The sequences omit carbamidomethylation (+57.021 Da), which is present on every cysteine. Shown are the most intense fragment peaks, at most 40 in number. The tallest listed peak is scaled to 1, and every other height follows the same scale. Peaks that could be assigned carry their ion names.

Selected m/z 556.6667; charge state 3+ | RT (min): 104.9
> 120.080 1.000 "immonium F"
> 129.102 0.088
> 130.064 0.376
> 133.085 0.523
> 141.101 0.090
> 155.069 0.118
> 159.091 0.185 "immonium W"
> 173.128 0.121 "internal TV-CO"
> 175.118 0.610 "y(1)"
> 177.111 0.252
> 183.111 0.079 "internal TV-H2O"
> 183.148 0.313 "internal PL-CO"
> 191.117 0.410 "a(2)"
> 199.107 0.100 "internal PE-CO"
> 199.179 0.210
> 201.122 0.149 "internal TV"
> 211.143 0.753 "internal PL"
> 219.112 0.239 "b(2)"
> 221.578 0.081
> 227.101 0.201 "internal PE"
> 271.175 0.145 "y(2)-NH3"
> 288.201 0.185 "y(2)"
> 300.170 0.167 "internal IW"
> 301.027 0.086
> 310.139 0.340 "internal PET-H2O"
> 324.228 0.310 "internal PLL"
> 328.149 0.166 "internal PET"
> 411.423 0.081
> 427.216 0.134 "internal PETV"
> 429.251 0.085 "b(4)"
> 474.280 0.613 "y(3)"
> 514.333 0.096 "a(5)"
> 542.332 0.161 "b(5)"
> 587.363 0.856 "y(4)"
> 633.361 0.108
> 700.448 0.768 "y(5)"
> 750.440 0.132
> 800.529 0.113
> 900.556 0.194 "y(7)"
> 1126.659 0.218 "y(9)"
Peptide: FAPLLPETVLIWLR (99%)
Modifications: none; Calculated mass: 1666.9810 Da; Mass error: -1.7 ppm; Protein: FAD-binding FR-type domain-containing protein (NITMOv2_1592, A0A0K2GAL9); Species: Nitrospira moscoviensis

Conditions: Sample origin: Nitrospira moscoviensis. Experimental condition: run type: fraction series; strain: M-1; genome: NZ_CP011801.1; material: cells; medium: NOB mineral salts medium with nitrite; setting: membrane bioreactor, steady state; extract: soluble protein fraction, high pH reversed-phase fractionated; fraction: high pH fraction 8. Peptides were generated by digestion with trypsin. Instrument | Q Exactive.